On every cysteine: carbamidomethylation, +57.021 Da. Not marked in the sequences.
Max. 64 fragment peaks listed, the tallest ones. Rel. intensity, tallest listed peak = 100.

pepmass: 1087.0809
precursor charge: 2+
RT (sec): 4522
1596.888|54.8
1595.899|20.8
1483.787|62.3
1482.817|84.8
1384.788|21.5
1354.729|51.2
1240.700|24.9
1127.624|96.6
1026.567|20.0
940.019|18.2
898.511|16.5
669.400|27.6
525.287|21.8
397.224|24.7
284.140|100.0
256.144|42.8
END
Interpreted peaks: 669.40 -> y6, 898.51 -> y8, 1026.57 -> y9, 1127.62 -> y10, 1240.70 -> y11, 1354.73 -> y12, 1482.82 -> y13, 1595.90 -> y14, 940.02 -> y16++, 256.14 -> PW-CO internal, 284.14 -> PW internal, 397.22 -> PWI internal
Rank 1: FFPWIQNITQTQGPNILR
How sure: secure
Modifications: none; Molecular formula: C102H153N27O26; Precursor mass error: -0.4 ppm; Intensity explained: 77%; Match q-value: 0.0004; Taxon: Brucella abortus; Precursor neutral mass: 2172.147 Da

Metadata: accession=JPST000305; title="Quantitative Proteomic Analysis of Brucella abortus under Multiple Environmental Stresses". This one is from Brucella abortus. Sample conditions: strain: 104-M; material: cells. The protease here was trypsin. MS instrument: Q Exactive.